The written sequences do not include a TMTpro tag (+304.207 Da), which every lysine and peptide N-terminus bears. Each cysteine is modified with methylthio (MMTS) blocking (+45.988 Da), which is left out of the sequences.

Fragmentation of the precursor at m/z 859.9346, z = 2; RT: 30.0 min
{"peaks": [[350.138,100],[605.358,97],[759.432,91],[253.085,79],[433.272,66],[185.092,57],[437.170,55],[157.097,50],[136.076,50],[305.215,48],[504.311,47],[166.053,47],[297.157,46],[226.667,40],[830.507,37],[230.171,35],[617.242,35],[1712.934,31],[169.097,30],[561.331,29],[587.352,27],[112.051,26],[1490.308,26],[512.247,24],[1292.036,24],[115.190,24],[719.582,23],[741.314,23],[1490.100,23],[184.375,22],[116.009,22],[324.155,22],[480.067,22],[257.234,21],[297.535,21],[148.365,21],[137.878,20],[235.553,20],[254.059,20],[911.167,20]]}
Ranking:
- QATPGVPAQQSPSM(ox) (0.99)
Modifications: oxidation on M14; Elemental formula: C66[13C]7H120N18[15N]2O25S; Precursor error: -4.8 ppm; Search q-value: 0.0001; From protein: Lysine-specific histone demethylase 1A (KDM1A, O60341); Position in protein: 839-852; Taxon: Homo sapiens; Precursor neutral mass: 1717.855 Da; Order taken from the database: P4-G5, V6-Q10
Annotated peaks:
157.10: GV internal
166.05: y1
169.10: PA internal
185.09: SP internal
253.09: y2
297.16: PAQ internal
305.22: intact tag
350.14: y3
433.27: b1
437.17: y4
504.31: b2
512.25: PAQQS internal
587.35: b3-H2O
605.36: b3
759.43: b5

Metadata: Organism(s): Homo sapiens. Enzymatic digestion was performed using trypsin. Fragmentation was carried out by HCD, with Orbitrap Exploris 480 as the instrument.